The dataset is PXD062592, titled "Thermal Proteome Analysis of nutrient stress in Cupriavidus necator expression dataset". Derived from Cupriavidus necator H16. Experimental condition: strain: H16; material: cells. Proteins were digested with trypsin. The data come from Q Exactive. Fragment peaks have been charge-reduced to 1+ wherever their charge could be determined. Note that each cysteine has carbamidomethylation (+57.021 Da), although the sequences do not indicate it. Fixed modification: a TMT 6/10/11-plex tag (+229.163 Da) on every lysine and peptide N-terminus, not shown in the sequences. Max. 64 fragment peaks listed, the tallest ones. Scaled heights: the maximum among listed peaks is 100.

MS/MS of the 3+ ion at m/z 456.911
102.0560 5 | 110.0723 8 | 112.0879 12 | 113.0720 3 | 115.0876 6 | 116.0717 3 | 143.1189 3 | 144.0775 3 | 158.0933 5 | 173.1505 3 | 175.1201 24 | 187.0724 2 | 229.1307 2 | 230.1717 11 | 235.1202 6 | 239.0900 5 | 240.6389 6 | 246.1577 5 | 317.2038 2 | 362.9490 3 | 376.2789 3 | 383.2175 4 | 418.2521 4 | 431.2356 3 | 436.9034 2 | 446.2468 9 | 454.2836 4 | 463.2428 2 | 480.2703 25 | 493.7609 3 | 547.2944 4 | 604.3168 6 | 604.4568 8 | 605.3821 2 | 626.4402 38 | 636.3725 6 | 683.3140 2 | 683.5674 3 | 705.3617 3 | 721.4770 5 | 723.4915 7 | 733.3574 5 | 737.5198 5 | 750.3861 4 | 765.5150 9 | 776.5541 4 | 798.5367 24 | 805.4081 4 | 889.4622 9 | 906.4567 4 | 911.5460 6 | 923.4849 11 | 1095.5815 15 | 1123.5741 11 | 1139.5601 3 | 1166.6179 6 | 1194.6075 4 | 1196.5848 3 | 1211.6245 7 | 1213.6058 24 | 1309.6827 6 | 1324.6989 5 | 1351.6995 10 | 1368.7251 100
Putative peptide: SETGERPHAR - 0.99
Modifications: only the fixed ones
Chemical formula: C53[13C]4H94N19[15N]O19
Calculated mass: 1367.7109 Da
Intensity explained: 58%
Bonds covered: 9 of 9
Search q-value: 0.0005
Protein: 2-isopropylmalate synthase (leuA, Q0KCT8)
Organism: Cupriavidus necator
Residues the ladder does not order: none
Ions assigned: {"y1 +R": 175.1201, "y2 +A": 246.1577, "y3 +H": 383.2175, "y4 +P": 480.2703, "y4^2": 240.6389, "y5 +R": 636.3725, "y8 +TGE": 923.4849, "b1 +S": 317.2038, "b2 +E": 446.2468, "b3 +T": 547.2944, "b4 +G": 604.3168, "b5 +E": 733.3574, "b6 +R": 889.4622, "b7^2 +P": 493.7609, "b8 +H": 1123.5741, "b9 +A": 1194.6075, "y1-NH3": 158.0933, "y2-NH3": 229.1307, "y4-NH3": 463.2428, "y7-NH3": 805.4081, "y8-NH3": 906.4567, "a2": 418.2521, "a5": 705.3617, "a8": 1095.5815, "a9": 1166.6179, "precursor": 1368.7251, "imm. E": 102.0560, "imm. H": 110.0723, "imm. R-NH3": 112.0879, "cleaved tag": 230.1717}